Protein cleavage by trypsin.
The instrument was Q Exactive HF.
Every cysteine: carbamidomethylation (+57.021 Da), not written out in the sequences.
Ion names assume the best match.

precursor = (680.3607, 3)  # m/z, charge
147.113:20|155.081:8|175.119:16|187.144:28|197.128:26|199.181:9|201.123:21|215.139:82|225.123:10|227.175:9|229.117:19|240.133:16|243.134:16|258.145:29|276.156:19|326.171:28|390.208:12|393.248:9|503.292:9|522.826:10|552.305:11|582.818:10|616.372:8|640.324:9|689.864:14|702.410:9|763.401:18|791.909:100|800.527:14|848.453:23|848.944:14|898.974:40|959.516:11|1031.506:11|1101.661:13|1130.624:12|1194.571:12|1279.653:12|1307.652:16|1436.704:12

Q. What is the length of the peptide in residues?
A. 17 residues.

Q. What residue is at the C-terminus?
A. K = lysine.

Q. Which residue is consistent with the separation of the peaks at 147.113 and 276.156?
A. The step is 129.043; glutamate (E) has residue mass 129.043 and matches it.

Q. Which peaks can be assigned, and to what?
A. 147.113 y1, 276.156 y2, 552.305 y4, 582.818 y9++, 1279.653 y10, 640.324 y10++, 689.864 y11++, 763.401 y12++, 791.909 y13++, 848.453 y14++, 898.974 y15++, 243.134 b2, 258.145 y2-H2O, 225.123 b2-H2O, 326.171 b3-H2O, 215.139 a2, 199.181 int. LL-CO, 201.123 int. DL-CO, 227.175 int. LL, 229.117 int. DL

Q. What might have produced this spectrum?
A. EITLGFVDLLRDDYIEK (99%)

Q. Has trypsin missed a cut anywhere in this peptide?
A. After R11; 1 in total.

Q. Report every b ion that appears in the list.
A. b2.

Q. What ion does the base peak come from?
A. Peak at m/z 791.909, assigned y13++: the last 13 residues (GFVDLLRDDYIEK), charge 2+.